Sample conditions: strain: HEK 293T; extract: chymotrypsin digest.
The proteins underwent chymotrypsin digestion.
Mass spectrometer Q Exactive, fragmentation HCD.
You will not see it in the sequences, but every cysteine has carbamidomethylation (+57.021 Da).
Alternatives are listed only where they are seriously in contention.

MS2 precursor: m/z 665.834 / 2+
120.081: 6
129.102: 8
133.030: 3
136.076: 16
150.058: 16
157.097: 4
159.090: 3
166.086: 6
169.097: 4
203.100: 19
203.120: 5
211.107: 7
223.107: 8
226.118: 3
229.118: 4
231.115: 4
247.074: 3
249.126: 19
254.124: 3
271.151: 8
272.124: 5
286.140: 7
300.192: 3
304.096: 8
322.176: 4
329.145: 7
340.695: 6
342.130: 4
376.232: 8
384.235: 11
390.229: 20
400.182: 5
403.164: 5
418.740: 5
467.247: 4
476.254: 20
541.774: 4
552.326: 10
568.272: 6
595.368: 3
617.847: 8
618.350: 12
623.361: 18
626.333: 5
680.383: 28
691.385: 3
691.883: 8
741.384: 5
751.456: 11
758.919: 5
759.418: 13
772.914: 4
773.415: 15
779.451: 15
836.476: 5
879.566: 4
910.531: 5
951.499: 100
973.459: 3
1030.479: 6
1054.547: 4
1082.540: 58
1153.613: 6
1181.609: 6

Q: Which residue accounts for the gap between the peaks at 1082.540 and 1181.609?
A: Difference 99.069, in line with valine (V) (residue mass 99.068).

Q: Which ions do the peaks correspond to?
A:
129.10,internal GV-CO
150.06,y1
157.10,internal GV
169.10,internal PA
231.12,y2-H2O
247.07,internal DM
249.13,y2
254.12,b2-NH3
271.15,b2
272.12,internal VGD
304.10,internal GDM
329.15,internal GVGD
340.70,b7²⁺
384.24,b3
390.23,b8²⁺
403.16,internal VGDM
418.74,b9²⁺
467.25,b10-H2O²⁺
476.25,b10²⁺
541.77,b11²⁺
552.33,b5
595.37,a6
623.36,b6
680.38,b7
751.46,a8
779.45,b8
836.48,b9
951.50,b10
1054.55,a11
1082.54,b11
1153.61,a12
1181.61,b12

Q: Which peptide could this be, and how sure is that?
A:
- NRLPAAGVGDMVM 0.99

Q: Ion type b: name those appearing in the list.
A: b2, b3, b5, b6, b7, b8, b9, b10, b11 and b12.

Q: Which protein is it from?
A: Large ribosomal subunit protein uL14 (RPL23, P62829), residues 50 to 62.

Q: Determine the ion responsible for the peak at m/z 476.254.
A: m/z: 476.254 | Ion: b10²⁺ | Description: the first 10 residues (NRLPAAGVGD), charge 2+